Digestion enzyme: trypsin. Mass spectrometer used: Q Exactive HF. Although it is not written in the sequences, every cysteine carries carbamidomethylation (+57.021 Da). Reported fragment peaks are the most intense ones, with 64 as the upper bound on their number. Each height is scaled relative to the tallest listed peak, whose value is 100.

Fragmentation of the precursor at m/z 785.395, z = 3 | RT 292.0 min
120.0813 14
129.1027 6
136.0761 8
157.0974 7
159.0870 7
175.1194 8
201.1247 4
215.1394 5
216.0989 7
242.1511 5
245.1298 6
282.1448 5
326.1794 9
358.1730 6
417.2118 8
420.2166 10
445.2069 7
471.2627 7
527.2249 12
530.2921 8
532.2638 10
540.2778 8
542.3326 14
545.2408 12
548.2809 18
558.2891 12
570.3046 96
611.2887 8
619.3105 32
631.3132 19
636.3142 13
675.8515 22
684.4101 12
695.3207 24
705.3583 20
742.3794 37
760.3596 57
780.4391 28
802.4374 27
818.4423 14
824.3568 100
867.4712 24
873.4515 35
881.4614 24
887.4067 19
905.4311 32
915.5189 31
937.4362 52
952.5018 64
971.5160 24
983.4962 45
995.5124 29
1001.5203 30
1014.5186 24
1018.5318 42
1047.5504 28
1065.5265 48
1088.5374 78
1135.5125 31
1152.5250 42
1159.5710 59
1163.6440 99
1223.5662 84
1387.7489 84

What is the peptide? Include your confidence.
EAFNTLTQLLASQLEM(+15.99)QSASR
Match confidence: secure, 99%

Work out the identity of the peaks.
175.1194 = y(1) +R, 420.2166 = y(4) +SAS, 548.2809 = y(5) +Q, 695.3207 = y(6) +M(+15.99), 824.3568 = y(7) +E, 937.4362 = y(8) +L, 1152.5250 = y(10) +SQ, 1223.5662 = y(11) +A, 742.3794 = y(20)^3, 905.4311 = b(8), 1018.5318 = b(9) +L, 631.3132 = y(6)-CH4SO, 1088.5374 = y(10)-CH4SO, 1135.5125 = y(10)-NH3, 1159.5710 = y(11)-CH4SO, 995.5124 = y(18)-NH3^2, 545.2408 = b(5)-H2O, 760.3596 = b(7)-NH3, 120.0813 = imm F